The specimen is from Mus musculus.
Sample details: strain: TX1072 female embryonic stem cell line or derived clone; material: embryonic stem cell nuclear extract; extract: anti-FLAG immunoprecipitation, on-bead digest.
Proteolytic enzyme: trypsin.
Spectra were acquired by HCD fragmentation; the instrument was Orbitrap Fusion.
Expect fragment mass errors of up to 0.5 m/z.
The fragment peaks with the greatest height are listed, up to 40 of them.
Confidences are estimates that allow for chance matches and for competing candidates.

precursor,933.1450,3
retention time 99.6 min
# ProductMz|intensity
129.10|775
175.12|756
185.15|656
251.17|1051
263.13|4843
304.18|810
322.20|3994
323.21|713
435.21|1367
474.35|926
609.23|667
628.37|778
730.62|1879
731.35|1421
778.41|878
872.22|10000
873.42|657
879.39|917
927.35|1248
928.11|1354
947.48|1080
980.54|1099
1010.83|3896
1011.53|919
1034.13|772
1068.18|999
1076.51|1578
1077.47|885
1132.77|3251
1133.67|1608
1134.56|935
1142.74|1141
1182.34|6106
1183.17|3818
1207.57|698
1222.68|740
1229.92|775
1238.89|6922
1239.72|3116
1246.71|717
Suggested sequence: ALHLVEDLRGLLEMMETDEKEGLR - 99%
Elemental formula: C119H201N33O40S2 | Bonds covered: 13 of 23 | Precursor neutral mass: 2796.413 Da | Order not fixed by the main ion series: A1-L2, L8-L11, L12-E13, T17-D18, E19-L23
Peak assignments: y1+ 175.12 | y6+ 731.35 | y8+ 947.48 | y9+ 1076.51 | y10+ 1207.57 | y17++ 1010.83 | y18++ 1068.18 | y19++ 1132.77 | y20++ 1182.34 | y21++ 1238.89 | y22+++ 872.22 | b2+ 185.15 | b3+ 322.20 | b4+ 435.21 | b7+ 778.41 | b11++ 609.23 | b13++ 730.62 | b18++ 1034.13 | b3-H2O+ 304.18 | b22-H2O++ 1246.71 | y4+ or y8++ 474.35 | precursor-H2O+++ 927.35 | y9+ 13C 1077.47